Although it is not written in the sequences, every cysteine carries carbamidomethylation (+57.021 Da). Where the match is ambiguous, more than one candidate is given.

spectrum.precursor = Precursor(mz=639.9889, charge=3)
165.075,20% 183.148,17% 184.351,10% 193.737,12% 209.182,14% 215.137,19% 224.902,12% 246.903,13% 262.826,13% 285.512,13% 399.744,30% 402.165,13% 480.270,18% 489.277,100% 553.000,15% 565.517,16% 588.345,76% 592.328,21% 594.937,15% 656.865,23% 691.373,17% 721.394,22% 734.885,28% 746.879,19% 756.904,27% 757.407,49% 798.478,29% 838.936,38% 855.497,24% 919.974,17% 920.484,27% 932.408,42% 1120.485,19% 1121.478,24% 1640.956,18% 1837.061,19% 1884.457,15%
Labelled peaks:
ion	m/z
y8++	399.744
y5	489.277
y6	588.345
y8	798.478
y9	855.497
b10	932.408
b12	1120.485
Proposed sequence: IGAGTSCGLDMGPLVTAAAR (fairly high)
Mods: only the fixed ones; Chemical formula: C79H136N24O27S2; Error: +0.0 ppm; Intensity explained: 36%; Backbone bonds with an ion: 5 of 19; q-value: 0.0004; Neutral mass: 1916.945 Da

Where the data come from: Proteolysis was carried out with trypsin. Measured on Orbitrap Fusion Lumos (HCD).